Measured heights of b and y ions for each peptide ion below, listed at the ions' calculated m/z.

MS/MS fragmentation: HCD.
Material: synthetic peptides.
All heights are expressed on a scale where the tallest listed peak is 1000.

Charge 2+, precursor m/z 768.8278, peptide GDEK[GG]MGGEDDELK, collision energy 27
147.113   140 y1, 173.056   50 b2, 260.197   120 y2, 302.098   40 b3, 389.239   40 y3, 504.266   50 y4,
544.236   250 b4, 618.282   250 y10^2, 619.293   90 y5, 675.277   270 b5, 682.804   140 y11^2, 732.298   40 b6,
740.317   240 y12^2, 748.336   50 y6, 805.357   160 y7, 862.379   1000 y8, 993.419   860 y9, 1235.557   60 y10,
1277.459   40 b11, 1390.543   50 b12

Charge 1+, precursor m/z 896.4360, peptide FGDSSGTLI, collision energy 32
205.097   253 b2, 245.186   338 y2, 320.124   1000 b3, 346.234   28 y3, 407.156   465 b4, 490.287   56 y5,
494.188   282 b5, 551.210   155 b6, 577.319   28 y6, 652.257   549 b7, 692.346   42 y7, 765.341   324 b8

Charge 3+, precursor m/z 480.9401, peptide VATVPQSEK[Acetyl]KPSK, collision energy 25
171.113   170 b2, 272.160   30 b3, 331.198   20 y3, 535.796   1000 y9^2, 585.330   100 y10^2, 629.398   10 y5,
635.854   500 y11^2, 671.372   310 y12^2, 845.473   30 y7, 1070.584   70 y9

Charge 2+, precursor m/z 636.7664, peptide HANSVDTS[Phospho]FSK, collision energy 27
147.113   250 y1, 209.103   1000 b2, 234.145   200 y2, 323.146   90 b3, 381.213   140 y3, 410.178   90 b4,
509.247   70 b5, 624.274   420 b6, 649.259   100 y5, 764.286   90 y6, 950.387   90 y8, 1064.430   190 y9,
1135.467   110 y10

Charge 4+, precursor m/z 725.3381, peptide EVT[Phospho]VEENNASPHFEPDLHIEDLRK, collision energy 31
147.113   130 y1, 229.118   270 b2, 410.132   160 b3, 416.298   730 y3, 455.759   350 y7^2, 512.301   1000 y8^2,
531.325   90 y4, 550.286   120 y13^3, 582.637   180 y14^3, 611.648   70 y15^3, 618.341   470 y10^2, 635.327   90 y16^3,
660.367   410 y5, 673.341   210 y17^3, 682.862   90 y11^2, 711.355   320 y18^3, 754.370   440 y19^3, 756.396   290 y12^2,
773.452   670 y6, 797.384   920 y20^3, 824.926   260 y13^2, 830.407   200 y21^3, 873.452   1000 y14^2, 910.510   160 y7,
916.968   310 y15^2, 952.487   240 y16^2, 1009.508   190 y17^2, 1023.595   90 y8, 1066.530   160 y18^2, 1235.674   180 y10,
1245.106   90 y21^2

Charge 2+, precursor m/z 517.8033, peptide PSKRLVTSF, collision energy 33
166.086   1000 y1, 185.092   200 b2, 253.118   380 y2, 391.748   250 b7^2, 435.264   390 b8^2, 469.288   180 b4,
681.441   220 b6, 782.488   160 b7, 850.515   250 y7, 937.547   600 y8

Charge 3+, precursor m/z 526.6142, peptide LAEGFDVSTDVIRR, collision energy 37
175.119   410 y1, 185.128   510 b2, 272.190   280 y4^2, 331.220   50 y2, 380.227   50 y6^2, 423.743   230 y7^2,
444.304   20 y3, 473.277   1000 y8^2, 530.791   260 y9^2, 543.373   260 y4, 604.325   150 y10^2, 632.836   820 y11^2,
658.399   50 y5, 697.357   770 y12^2, 732.876   780 y13^2, 759.447   60 y6, 846.479   140 y7, 1060.575   20 y9

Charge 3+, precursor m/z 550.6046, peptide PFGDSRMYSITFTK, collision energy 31
147.113   270 y1, 245.128   160 b2, 248.160   320 y2, 302.150   30 b3, 330.659   20 b6^2, 395.229   130 y3,
417.177   160 b4, 477.711   20 b8^2, 496.277   110 y4, 521.227   60 b9^2, 577.769   30 b10^2, 617.318   750 y10^2,
628.292   60 b11^2, 674.832   40 y11^2, 696.393   40 y6, 703.343   760 y12^2, 776.877   1000 y13^2, 859.456   20 y7,
954.414   10 b8, 990.496   20 y8, 1041.446   30 b9, 1154.530   20 b10, 1255.578   30 b11